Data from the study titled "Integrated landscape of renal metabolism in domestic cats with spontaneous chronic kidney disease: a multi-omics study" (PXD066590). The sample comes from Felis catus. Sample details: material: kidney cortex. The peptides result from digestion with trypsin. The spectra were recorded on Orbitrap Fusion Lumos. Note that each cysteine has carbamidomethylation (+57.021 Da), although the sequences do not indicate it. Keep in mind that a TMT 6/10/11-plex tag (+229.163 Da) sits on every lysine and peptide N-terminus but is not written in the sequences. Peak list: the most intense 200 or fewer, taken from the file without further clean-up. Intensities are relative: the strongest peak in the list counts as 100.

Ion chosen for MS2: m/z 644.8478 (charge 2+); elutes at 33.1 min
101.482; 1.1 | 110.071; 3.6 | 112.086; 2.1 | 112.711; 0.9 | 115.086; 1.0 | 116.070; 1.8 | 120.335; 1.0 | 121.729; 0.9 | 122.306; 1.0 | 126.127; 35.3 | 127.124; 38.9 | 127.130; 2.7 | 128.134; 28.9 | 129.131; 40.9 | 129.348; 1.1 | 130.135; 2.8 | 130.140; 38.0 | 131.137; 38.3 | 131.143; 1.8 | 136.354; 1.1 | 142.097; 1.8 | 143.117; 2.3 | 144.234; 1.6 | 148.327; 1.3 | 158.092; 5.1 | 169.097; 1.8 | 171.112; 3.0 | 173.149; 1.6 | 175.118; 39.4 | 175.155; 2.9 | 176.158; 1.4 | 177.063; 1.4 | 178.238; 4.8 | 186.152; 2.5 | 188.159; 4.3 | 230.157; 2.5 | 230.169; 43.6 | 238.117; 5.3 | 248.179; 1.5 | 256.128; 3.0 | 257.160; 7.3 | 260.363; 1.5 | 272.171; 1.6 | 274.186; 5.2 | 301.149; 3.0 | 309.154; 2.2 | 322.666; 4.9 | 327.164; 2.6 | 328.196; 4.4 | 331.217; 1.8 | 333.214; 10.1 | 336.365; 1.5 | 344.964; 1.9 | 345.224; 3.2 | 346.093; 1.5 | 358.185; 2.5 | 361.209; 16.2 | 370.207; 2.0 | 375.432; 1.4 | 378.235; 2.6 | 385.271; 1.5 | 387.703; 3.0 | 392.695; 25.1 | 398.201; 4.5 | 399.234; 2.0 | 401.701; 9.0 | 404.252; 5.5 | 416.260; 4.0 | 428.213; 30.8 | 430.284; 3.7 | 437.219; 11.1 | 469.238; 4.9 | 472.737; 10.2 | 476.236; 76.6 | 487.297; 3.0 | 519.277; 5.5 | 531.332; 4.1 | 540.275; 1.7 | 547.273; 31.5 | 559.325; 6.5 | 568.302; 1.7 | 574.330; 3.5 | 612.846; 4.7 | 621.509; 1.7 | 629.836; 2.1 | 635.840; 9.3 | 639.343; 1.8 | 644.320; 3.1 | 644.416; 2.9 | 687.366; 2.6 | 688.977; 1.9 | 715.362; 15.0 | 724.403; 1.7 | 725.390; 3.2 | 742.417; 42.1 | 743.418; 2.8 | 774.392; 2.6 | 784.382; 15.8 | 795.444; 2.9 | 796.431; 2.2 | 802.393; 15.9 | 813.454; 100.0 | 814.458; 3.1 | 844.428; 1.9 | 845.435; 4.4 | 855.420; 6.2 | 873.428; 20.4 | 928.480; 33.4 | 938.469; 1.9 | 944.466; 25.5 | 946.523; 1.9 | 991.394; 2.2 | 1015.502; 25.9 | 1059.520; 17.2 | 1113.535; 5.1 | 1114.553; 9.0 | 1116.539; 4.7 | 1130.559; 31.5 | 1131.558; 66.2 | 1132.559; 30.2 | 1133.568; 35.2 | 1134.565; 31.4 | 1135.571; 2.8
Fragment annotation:
- 112.086: immonium R-NH3
- 126.127: reporter
- 127.124: reporter
- 127.130: reporter
- 128.134: reporter
- 129.131: reporter
- 130.135: reporter
- 130.140: reporter
- 131.137: reporter
- 131.143: reporter
- 143.117: int. AV-CO
- 158.092: y1-NH3
- 169.097: int. AP
- 171.112: int. AV
- 175.118: y1
- 230.169: cleaved tag
- 238.117: int. PAS-H2O
- 256.128: int. PAS
- 257.160: y2-NH3
- 274.186: y2
- 301.149: int. ASAA
- 327.164: int. APAS
- 328.196: y3-NH3
- 333.214: a1
- 345.224: y3
- 361.209: b1
- 398.201: int. PASAA
- 399.234: y4-NH3
- 416.260: y4
- 469.238: int. PASAAA
- 476.236: b2
- 487.297: y5
- 519.277: a3
- 547.273: b3
- 574.330: y6
- 635.840: p-H2O++
- 687.366: a5
- 715.362: b5
- 724.403: y8-H2O
- 725.390: y8-NH3
- 742.417: y8
- 743.418: y8 iso1
- 784.382: b6-H2O
- 795.444: y9-H2O
- 796.431: y9-NH3
- 802.393: b6
- 813.454: y9
- 814.458: y9 iso1
- 845.435: a7
- 855.420: b7-H2O
- 873.428: b7
- 928.480: y10
- 944.466: b8
- 1015.502: b9
Suggested sequence: MDAPASAAAVR (99%)
Chemical formula: C51[13C]4H94N15[15N]O17S; Calculated mass: 1287.6808 Da; Bonds covered: 9 of 10; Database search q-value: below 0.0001; Order taken from the database: P4-A5